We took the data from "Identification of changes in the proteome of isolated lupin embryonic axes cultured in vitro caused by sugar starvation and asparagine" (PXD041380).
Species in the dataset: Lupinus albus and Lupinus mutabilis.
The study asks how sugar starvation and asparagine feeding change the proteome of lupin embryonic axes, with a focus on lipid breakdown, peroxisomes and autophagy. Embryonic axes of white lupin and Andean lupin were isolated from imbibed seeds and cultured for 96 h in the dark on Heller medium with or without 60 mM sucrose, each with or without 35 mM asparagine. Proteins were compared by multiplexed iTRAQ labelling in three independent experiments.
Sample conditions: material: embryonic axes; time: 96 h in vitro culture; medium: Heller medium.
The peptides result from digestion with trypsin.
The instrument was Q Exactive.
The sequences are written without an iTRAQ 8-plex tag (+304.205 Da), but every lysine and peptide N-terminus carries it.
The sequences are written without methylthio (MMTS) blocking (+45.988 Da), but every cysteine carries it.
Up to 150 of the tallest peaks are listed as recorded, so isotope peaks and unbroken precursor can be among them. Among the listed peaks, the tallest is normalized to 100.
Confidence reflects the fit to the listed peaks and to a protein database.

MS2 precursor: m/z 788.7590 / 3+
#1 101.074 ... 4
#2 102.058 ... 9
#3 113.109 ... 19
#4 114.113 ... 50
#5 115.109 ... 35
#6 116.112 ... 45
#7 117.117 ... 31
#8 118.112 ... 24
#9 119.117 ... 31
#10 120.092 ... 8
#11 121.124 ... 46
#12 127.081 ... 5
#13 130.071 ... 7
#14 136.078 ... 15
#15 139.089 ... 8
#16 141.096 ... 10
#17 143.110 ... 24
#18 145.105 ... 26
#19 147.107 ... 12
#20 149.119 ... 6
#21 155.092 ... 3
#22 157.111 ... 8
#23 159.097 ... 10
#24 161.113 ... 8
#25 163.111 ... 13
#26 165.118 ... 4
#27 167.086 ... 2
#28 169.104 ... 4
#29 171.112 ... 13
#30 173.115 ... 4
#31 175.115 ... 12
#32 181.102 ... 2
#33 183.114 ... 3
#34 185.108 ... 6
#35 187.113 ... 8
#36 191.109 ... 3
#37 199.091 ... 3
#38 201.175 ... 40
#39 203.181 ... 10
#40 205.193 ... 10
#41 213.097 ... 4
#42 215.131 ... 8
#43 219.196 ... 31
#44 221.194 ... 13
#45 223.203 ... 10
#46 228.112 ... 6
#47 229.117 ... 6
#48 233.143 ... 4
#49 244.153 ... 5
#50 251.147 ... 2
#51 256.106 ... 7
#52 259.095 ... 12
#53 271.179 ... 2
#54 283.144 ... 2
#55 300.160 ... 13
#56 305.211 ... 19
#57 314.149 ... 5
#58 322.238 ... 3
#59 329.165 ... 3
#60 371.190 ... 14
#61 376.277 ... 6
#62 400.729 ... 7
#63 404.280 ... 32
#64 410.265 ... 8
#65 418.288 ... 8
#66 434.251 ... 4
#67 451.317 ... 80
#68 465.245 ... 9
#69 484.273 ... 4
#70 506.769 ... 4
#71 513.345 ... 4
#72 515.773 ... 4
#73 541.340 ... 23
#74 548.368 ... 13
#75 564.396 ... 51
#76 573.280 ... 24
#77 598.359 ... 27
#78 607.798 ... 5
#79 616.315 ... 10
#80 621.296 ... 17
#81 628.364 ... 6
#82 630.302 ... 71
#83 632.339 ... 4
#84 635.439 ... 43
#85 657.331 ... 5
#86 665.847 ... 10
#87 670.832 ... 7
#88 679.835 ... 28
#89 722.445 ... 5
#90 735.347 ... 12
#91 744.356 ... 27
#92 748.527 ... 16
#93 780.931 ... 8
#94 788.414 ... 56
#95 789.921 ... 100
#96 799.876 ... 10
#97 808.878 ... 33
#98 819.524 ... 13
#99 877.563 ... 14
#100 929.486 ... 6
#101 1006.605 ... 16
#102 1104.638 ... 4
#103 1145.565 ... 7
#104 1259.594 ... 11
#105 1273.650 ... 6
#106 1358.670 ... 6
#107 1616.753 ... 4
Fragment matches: y1+ (451.32), y2+ (564.40), y3+ (635.44), y4+ (748.53), y5+ (877.56), y6+ (1006.61), b1+ (404.28), b2+ (541.34), b3+ (598.36), b4++ (400.73), b5+ (929.49), b5++ (465.25), b6++ (515.77), b7+ (1145.57), b7++ (573.28), b8+ (1259.59), b8++ (630.30), b9+ (1358.67), b9++ (679.84), b10++ (744.36), b11+ (1616.75), b11++ (808.88), b6-H2O++ (506.77), b8-H2O++ (621.30), b9-H2O++ (670.83), b10-H2O++ (735.35), b11-H2O++ (799.88), a2+ (513.35), VE internal (229.12), EE internal (259.10), intact tag (305.21), reporter ion (113.11), reporter ion (114.11), reporter ion (115.11), reporter ion (116.11), reporter ion (117.12), reporter ion (118.11), reporter ion (119.12)
Peptide call: VHGW[Oxidation]ETDNVEEIALK (confidence 45%); or VHGW[Oxidation]ETDNVEEIAIK (confidence 45%)
Precursor neutral mass: 2363.255 Da